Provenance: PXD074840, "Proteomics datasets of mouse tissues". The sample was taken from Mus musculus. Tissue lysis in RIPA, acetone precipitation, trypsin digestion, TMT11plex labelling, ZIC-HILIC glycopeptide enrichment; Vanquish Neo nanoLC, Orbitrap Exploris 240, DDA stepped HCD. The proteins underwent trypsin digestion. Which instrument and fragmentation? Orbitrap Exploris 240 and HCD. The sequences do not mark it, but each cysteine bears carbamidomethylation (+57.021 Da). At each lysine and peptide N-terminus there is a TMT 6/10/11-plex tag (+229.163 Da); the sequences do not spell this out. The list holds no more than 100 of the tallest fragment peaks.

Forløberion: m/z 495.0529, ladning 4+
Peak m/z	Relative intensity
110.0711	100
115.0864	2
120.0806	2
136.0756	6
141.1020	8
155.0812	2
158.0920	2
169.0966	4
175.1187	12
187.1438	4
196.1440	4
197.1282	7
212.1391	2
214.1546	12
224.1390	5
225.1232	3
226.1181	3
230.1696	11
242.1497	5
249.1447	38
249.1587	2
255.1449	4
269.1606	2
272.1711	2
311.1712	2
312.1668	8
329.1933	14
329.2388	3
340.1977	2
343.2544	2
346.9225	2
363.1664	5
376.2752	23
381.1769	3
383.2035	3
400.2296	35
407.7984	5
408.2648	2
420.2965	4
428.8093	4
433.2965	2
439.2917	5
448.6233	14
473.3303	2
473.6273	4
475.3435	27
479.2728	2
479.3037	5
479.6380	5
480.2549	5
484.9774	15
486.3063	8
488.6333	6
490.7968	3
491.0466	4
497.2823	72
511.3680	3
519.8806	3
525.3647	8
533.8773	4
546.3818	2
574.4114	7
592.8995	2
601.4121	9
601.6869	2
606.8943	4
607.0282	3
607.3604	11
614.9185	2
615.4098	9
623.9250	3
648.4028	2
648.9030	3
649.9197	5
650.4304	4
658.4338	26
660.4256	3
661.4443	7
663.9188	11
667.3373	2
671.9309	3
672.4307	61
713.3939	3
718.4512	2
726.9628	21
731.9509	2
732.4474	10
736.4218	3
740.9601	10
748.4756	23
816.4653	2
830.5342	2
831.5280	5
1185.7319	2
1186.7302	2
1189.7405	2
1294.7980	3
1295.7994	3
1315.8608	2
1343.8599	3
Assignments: 110.0711 is immonium H, 497.2823 is y5, 672.4307 is b7 2+, 249.1447 is y5 2+, 400.2296 is y4, 448.6233 is b7 3+, 329.1933 is y3, 175.1187 is y1, 230.1696 is cleaved tag, 663.9188 is b7-NH3 2+, 740.9601 is b8 2+, 732.4474 is b8-NH3 2+, 615.4098 is b6 2+, 525.3647 is b5-NH3 2+, 141.1020 is PA-CO internal, 312.1668 is y3-NH3, 136.0756 is immonium Y, 480.2549 is y5-NH3, 420.2965 is b3-NH3 2+, 606.8943 is b6-NH3 2+, 428.8093 is b3 2+, 533.8773 is b5 2+, 491.0466 is precursor-NH3 4+ isotope, 169.0966 is PA internal, 255.1449 is y2-NH3, 1343.8599 is b7, 490.7968 is precursor-NH3 4+, 226.1181 is PAG internal, 383.2035 is y4-NH3, 155.0812 is GP internal, 272.1711 is y2, 731.9509 is b8-H2O 2+, 1315.8608 is a7, 158.0920 is y1-NH3
Matches: {"KLRPLYNHPAGPR": 0.98}
Mods: only the fixed ones | Molecular formula: C85[13C]8H151N25[15N]2O20 | Theoretical neutral mass: 1976.1838 Da | Error: -0.6 ppm | Matched intensity: 57% | Bonds covered: 9 of 12 | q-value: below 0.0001 | Observed mass: 1976.182 Da | Order taken from the database: K1-R3, P4-L5